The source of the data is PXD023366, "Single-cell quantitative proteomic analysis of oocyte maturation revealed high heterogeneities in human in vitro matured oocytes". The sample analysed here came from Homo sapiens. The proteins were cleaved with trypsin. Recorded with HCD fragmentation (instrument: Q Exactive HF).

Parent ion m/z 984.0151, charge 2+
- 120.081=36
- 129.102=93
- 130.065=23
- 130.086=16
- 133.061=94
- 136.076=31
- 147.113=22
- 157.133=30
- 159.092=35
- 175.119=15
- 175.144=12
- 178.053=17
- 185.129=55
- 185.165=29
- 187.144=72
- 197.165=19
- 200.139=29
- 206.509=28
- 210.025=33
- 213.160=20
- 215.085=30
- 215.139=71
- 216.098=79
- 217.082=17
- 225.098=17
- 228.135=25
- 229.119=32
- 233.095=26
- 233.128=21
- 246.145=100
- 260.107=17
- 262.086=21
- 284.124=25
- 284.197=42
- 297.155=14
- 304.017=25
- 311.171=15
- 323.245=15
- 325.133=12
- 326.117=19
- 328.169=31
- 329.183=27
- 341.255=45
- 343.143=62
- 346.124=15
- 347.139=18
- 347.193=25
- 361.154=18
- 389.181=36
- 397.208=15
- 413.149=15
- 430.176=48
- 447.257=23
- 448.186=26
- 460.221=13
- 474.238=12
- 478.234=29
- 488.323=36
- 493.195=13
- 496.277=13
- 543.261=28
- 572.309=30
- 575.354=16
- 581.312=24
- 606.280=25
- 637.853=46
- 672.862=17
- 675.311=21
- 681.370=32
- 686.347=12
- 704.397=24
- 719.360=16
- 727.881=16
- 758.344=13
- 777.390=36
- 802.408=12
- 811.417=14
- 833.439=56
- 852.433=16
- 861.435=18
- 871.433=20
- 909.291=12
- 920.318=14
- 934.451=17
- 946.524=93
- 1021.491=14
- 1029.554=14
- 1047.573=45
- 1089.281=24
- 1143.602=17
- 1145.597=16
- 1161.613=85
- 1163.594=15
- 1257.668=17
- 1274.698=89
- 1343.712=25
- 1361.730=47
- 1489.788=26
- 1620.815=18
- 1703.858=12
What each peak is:
246.15 y2
133.06 y1
946.52 b8
1274.70 b11
1161.61 b10
216.10 int(TN)
187.14 int(IT-CO)
215.14 int(IT)
343.14 int(QMT-H2O)
833.44 b7
1361.73 b12
637.85 b11++
1047.57 b9
341.26 b3
488.32 b4
120.08 imm. F
681.37 b12++
229.12 y2-NH3
215.09 int(MT-H2O)
572.31 b10-H2O++
478.23 y4
185.17 int(VI-CO)
329.18 y3-H2O
1489.79 b13
448.19 int(SQMT)
233.10 int(MT)
1343.71 b12-H2O
228.14 y2-H2O
347.19 y3
704.40 b6
581.31 b10++
447.26 int(VIFS)
675.31 y6-H2O
213.16 int(VI)
347.14 int(SQM)
1620.82 b14
861.44 b15++
361.15 int(QMT)
260.11 int(QM)
217.08 int(SE)
1143.60 b10-H2O
672.86 b12-NH3++
1257.67 b11-NH3
575.35 b5
852.43 b15-H2O++
323.25 b3-H2O
346.12 int(SEE)
1021.49 y9
1029.55 b9-H2O
460.22 y4-H2O
493.20 int(FSEE)
802.41 b14-NH3++
1703.86 b15-H2O
474.24 int(QMTL)
Sequence: KVIFSEEITNLSQMTLN - 99%
Modifications: none; Matched intensity: 62%; Backbone bonds with an ion: 14 of 16; Protein: Inactive protein-arginine deiminase type-6 (PADI6, Q6TGC4); Location: 179-195; Specificity: one end was not made by the enzyme